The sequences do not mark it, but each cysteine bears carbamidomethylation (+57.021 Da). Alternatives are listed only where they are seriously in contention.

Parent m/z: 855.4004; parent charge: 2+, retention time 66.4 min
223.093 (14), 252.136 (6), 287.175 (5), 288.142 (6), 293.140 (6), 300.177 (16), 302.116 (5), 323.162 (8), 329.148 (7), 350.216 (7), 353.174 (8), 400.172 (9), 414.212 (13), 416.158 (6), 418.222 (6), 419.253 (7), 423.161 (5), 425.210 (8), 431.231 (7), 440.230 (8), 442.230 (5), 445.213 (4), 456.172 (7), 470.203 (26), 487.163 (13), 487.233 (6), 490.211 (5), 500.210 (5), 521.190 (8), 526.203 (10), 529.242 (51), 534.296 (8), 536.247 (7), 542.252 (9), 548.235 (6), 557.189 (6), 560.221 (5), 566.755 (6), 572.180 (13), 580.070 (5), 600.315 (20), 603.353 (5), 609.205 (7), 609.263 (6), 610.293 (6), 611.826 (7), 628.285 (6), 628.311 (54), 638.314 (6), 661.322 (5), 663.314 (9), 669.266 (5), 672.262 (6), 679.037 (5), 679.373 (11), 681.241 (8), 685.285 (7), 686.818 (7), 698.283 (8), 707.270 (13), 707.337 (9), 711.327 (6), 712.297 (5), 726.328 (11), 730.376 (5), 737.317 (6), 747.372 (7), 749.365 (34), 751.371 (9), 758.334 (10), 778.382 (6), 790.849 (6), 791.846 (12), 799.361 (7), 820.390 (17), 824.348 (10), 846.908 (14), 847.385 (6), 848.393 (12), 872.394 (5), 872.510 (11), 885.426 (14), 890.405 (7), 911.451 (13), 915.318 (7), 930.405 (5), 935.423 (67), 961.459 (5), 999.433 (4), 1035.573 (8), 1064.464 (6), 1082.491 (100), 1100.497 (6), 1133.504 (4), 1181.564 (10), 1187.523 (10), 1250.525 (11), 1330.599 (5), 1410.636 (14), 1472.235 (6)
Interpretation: LWNDVFN(+0.98)ASQDMLR
Certainty: 99%
Formula: C75H112N20O24S
Bond coverage: 7 of 13
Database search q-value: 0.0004
From protein: Malate synthase (MS1, Q6X898)
Measured neutral mass: 1708.786 Da
Explained peaks: 329.148 int NDV | 414.212 b3+ | 416.158 int WND | 529.242 b4+ | 600.315 a5+ | 610.293 b5-H2O+ | 628.311 b5+ | 749.365 y6+ | 820.390 y7+ | 872.394 b7-H2O+ | 890.405 b7+ | 935.423 y8+ | 961.459 b8+ | 1064.464 y9-H2O+ | 1082.491 y9+ | 1181.564 y10+ | 1410.636 y12+

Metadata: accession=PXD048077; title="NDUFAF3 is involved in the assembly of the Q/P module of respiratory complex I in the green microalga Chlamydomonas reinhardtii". Species: Chlamydomonas reinhardtii. The sample: material: purified mitochondria; extract: immunoprecipitation eluate. The sample was digested using trypsin. Acquisition instrument: Q Exactive.